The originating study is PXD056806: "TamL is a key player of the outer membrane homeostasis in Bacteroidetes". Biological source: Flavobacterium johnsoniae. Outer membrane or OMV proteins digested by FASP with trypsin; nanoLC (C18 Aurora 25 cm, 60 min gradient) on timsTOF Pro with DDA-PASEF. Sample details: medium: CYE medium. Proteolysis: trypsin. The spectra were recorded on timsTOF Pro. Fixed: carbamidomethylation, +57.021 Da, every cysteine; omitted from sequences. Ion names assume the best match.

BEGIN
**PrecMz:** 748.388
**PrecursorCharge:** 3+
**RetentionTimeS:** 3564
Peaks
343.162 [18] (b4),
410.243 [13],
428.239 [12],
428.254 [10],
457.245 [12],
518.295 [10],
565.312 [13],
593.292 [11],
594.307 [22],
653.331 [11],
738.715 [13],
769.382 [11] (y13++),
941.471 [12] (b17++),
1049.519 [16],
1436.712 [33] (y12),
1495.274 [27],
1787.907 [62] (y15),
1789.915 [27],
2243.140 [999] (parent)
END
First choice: VGEGIHLTLNENSVRFDTNK (strong, 90%)
Monoisotopic mass: 2242.1342 Da
Explained intensity: 85%
Bond coverage: 5 of 19
From protein: Outer membrane protein OmpA (SAMN05444388_103241, A0A1M5KWV7)
Organism: Flavobacterium johnsoniae
Neutral mass: 2242.142 Da
Order not shown by the fragments: V1-G4, H6-L7, L9-D17, T18-K20